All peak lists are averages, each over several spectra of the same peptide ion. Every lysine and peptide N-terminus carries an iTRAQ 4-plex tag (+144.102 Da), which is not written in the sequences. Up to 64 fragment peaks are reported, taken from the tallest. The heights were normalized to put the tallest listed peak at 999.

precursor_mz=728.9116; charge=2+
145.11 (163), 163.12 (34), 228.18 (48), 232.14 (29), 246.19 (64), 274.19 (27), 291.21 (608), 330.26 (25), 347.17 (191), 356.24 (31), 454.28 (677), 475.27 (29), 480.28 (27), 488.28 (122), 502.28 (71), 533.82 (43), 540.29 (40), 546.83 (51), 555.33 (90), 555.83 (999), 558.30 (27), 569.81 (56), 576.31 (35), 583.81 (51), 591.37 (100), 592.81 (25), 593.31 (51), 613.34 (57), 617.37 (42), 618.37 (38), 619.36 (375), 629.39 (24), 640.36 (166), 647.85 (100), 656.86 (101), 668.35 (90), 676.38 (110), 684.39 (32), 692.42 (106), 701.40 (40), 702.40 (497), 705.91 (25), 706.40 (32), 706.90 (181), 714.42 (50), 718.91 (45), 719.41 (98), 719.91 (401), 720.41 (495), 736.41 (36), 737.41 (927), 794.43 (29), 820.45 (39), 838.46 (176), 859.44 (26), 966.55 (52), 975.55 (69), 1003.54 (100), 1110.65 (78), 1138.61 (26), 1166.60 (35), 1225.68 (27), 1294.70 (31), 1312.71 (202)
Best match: SDKTPWYK
Match confidence: 99%
Modifications: only the fixed ones
Share of listed intensity explained: 77%
Residues the ladder does not order: none
Ions assigned: 145.11 is whole tag; 232.14 is b1; 274.19 is y1-NH3; 291.21 is y1; 347.17 is b2; 454.28 is y2; 502.28 is b6++; 546.83 is y6-H2O++; 555.83 is y6++; 583.81 is b7++; 591.37 is a3; 613.34 is y7++; 619.36 is b3; 640.36 is y3; 692.42 is a4; 702.40 is b4-H2O; 719.41 is y4-H2O; 719.91 is prec-H2O++; 720.41 is b4; 737.41 is y4; 820.45 is y5-H2O; 838.46 is y5; 975.55 is a6; 1003.54 is b6; 1110.65 is y6; 1138.61 is a7; 1166.60 is b7; 1225.68 is y7

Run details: The sample analysed here came from Plasmodium falciparum. Ion dissociation was performed by HCD.